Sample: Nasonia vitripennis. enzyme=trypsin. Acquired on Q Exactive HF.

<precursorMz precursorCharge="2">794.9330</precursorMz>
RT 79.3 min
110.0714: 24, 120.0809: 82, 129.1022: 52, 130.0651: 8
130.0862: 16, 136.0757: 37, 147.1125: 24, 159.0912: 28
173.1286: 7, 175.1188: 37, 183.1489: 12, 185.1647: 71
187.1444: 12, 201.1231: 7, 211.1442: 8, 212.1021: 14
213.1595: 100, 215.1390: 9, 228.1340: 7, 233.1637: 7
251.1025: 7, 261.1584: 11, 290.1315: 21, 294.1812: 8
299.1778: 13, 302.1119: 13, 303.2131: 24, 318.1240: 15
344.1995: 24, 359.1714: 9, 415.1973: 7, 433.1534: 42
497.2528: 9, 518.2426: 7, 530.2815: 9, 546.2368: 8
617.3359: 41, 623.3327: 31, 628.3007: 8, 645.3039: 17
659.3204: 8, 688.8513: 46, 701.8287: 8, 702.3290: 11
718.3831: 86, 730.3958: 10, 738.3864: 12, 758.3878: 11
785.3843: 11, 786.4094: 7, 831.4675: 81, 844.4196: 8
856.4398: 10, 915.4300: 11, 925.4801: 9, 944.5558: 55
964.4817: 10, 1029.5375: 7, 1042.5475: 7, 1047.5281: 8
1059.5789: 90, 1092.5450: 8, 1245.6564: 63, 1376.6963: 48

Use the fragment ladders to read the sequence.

Precursor: m/z 794.9330; charge: 2+; neutral mass: 1587.851 Da.

The y series is read from the C-terminus and starts from water plus a proton (19.018):
y1 175.1188: +156.1010 = R
y2 303.2131: +128.0943 = K
y ion 617.3359: +314.1228 = a gap that could be Q + W
y ion 718.3831: +101.0472 = T
y ion 831.4675: +113.0844 = L/I
y ion 944.5558: +113.0883 = L/I
y ion 1059.5789: +115.0231 = D
y ion 1245.6564: +186.0775 = W
y ion 1376.6963: +131.0399 = M
Beyond the last y ion, up to the whole peptide (MH+): 212.16 = a gap that could be L/I + V

b series | from N-terminus | start H+ (1.007):
b2 213.1595: +212.1522 = a gap that could be L/I + V
b3 344.1995: +131.0400 = M
b4 530.2815: +186.0820 = W
b5 645.3039: +115.0224 = D
b6 758.3878: +113.0839 = L/I
b ion 1029.5375: +271.1497 = a gap, not read here

b 1029.5375 plus y 617.3359 differs from the neutral mass plus two protons by 57.01 = G
b 1029.5375 plus y 303.2131 differs from the neutral mass plus two protons by 257.12 = a gap that could be A + W, or E + Q

Reading, N- to C-terminus: {212.1522}MWDLLTG{257.12}KR (unresolved stretches are given as masses). L is written for L/I.

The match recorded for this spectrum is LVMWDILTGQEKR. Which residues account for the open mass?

212.1522 Da is LV, whose residues add up to 212.152.
257.12 Da is QE, whose residues add up to 257.101.
The peptide's calculated mass is 1587.844 Da.

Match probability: 0.99
Matched peaks: W immonium = 159.09 | y1 = 175.12 | a2 = 185.16 | internal LT-28 = 187.14 | b2 = 213.16 | internal LT = 215.14 | internal MW-28 = 290.13 | internal WD = 302.11 | y2 = 303.21 | internal MW = 318.12 | b3 = 344.20 | internal WDI = 415.20 | internal MWD = 433.15 | b4 = 530.28 | internal MWDI = 546.24 | y5 = 617.34 | y10^2 = 623.33 | b5 = 645.30 | y11^2 = 688.85 | y6 = 718.38 | a6 = 730.40 | y12^2 = 738.39 | b6 = 758.39 | precursor-17^2 = 786.41 | y7 = 831.47 | y8 = 944.56 | b9 = 1029.54 | y9-17 = 1042.55 | y9 = 1059.58 | y10 = 1245.66 | y11 = 1376.70